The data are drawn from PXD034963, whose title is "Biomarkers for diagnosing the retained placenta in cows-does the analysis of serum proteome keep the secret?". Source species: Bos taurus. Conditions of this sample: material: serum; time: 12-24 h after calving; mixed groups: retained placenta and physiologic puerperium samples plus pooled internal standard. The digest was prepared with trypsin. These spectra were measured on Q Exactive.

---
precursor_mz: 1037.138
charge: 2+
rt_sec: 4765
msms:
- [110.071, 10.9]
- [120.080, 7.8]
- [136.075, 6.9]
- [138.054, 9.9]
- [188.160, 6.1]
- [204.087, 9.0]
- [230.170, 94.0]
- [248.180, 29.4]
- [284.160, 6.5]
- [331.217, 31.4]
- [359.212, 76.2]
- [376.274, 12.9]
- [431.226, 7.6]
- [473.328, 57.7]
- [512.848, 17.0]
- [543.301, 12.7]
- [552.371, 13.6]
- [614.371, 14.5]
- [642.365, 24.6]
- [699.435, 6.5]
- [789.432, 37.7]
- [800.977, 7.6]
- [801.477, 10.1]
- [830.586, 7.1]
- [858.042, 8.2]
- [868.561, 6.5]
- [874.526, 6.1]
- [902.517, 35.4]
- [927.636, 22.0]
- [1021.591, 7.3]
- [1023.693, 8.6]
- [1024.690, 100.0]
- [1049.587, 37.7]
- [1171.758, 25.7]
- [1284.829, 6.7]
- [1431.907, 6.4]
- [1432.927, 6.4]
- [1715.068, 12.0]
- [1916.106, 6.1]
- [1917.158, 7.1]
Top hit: (tmt)-EPSVFIFPPK(tmt)PK(tmt)
Confidence: 99%
Modified residues: a TMT 6/10/11-plex tag on the N-terminus, a TMT 6/10/11-plex tag on K10 and a TMT 6/10/11-plex tag on K12
Molecular formula: C93[13C]12H164N17[15N]3O22
Calculated mass: 2072.2643 Da
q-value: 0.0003
Measured neutral mass: 2072.261 Da
Annotated peaks:
y5+ 1024.690
whole tag 230.170
b1+ 359.212
y2+ 473.328
b5+ 789.432
b7+ 1049.587
b6+ 902.517
a1+ 331.217
y6+ 1171.758
b4+ 642.365
y4+ 927.636
a4+ 614.371
int. PPK(tmt) 552.371
y1+ 376.274
b3+ 543.301
y11+ 1715.068
b10++ iso1 801.477
y11++ 858.042
imm F 120.080
int. PSVF 431.226
b10++ 800.977
a7+ 1021.591
y3+ 830.586
int. FPPK(tmt) 699.435
int. PSV 284.160
y8+ 1431.907
a6+ 874.526